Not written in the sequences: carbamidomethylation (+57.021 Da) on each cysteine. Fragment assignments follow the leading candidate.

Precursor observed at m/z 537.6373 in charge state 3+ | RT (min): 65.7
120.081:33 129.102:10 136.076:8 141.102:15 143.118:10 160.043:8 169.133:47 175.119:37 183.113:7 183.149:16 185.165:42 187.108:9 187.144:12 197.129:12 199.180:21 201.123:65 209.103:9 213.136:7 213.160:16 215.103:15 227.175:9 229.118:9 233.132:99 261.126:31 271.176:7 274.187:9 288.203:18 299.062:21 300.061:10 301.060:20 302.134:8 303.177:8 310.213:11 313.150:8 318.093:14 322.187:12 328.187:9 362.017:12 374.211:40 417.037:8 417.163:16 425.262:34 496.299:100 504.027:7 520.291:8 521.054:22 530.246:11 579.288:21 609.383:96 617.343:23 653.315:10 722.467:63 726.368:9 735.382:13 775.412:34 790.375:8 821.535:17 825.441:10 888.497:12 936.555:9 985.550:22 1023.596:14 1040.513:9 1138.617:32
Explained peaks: y1 +R 175.119, y2 +L 288.203, y3 +H 425.262, y3(2+) 213.136, y4 +A 496.299, y5 +I 609.383, y6 +L 722.467, y7 +V 821.535, y8 +D 936.555, y9 +S 1023.596, y10 +D 1138.617, b2 +M[Oxidation]I 261.126, b3 +L 374.211, y2-NH3 271.176, b2-CH4SO 197.129, b3-CH4SO 310.213, b7-CH4SO 726.368, b8-CH4SO 825.441, a2 233.132, internal LV-CO 185.165, internal VD-CO 187.108, internal IL-CO 199.180, internal AH 209.103, internal LV 213.160, internal VD 215.103, internal IL 227.175, internal VDS 302.134, internal DSD 318.093, internal IAH 322.187, internal LVD 328.187, internal VDSD 417.163
Leading candidate: M[Oxidation]ILVDSDVLIAHLR, probability 99%
Molecular formula: C71H123N19O21S
Calculated monoisotopic mass: 1609.8862 Da
Error: +2.4 ppm
Share of listed intensity explained: 61%
Source protein: Ribonuclease VapC10 (vapC10, P9WFA7)
Position in protein: 1-14
Protein's organism: Mycobacterium tuberculosis
Stretches of unproven order: M1-I2

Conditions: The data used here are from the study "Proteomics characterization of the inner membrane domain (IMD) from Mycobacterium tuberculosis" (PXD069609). The sample analysed here came from Mycobacterium tuberculosis TBR27. Experimental condition: material: inner membrane domain fraction; medium: Middlebrook 7H9 with OADC. Proteins were digested with trypsin. Instrument: Q Exactive.